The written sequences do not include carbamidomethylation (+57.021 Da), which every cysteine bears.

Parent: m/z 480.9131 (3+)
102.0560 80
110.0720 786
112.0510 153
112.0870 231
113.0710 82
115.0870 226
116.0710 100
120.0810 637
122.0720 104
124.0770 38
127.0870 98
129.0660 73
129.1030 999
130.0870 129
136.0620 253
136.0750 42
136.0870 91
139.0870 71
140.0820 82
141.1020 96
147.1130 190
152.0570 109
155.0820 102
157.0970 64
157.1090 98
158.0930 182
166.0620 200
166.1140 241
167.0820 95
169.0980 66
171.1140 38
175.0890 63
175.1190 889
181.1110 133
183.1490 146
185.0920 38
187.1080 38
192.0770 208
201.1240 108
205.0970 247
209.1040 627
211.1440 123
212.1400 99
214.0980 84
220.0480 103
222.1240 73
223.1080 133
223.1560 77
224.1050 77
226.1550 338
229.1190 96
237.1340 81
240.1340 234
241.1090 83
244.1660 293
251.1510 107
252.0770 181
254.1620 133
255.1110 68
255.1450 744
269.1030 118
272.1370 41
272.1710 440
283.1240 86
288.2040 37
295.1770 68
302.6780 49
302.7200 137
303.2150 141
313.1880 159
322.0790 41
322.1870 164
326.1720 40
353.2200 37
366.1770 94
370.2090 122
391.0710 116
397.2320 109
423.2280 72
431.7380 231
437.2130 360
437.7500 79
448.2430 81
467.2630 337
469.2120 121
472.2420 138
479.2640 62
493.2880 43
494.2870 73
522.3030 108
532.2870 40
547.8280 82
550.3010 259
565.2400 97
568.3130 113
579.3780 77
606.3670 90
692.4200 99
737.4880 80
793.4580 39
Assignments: [(110.0720, "imm H"), (129.1030, "y1-H2O"), (130.0870, "y1-NH3"), (147.1130, "y1"), (157.0970, "y3-H3PO4^2"), (181.1110, "a2"), (209.1040, "b2"), (226.1550, "y2-H2O"), (244.1660, "y2"), (283.1240, "y5^2"), (313.1880, "y3-H3PO4"), (322.0790, "int PGS[+79.9663]"), (322.1870, "b3"), (326.1720, "int DIP"), (366.1770, "int HLD"), (370.2090, "y4-H3PO4"), (397.2320, "y8-H3PO4^2"), (437.2130, "b4"), (467.2630, "y5-H3PO4"), (479.2640, "int HLDI"), (522.3030, "a5"), (532.2870, "b5-H2O"), (550.3010, "b5"), (565.2400, "y5"), (568.3130, "y6-H3PO4"), (793.4580, "y8-H3PO4")]
Suggested sequence: AHLDIPKTPGS[+79.9663]PK
Match probability: 0.99
Next best: none found
Molecular formula: C61H102N17O21P
Monoisotopic mass: 1439.7174 Da
Precursor error: +0.1 ppm
Explained intensity: 36%
Cleavages seen: 7 of 12
From protein: E3 ubiquitin-protein ligase (ubr1, Q7SGT6)
Protein positions: 520-532
Observed mass: 1439.717 Da

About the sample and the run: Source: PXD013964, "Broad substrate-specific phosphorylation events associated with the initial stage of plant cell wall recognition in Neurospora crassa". The sample analysed here came from Neurospora crassa. Recorded for this sample: strain: FGSC 2489; genotype: wild type; medium: Vogel's salts, pre-grown on 2% sucrose; treatment: D-glucose; dose: 2 mM; time: 2 minute; extract: IMAC phosphopeptide enrichment. The protease used was trypsin. Instrument of acquisition: Q Exactive.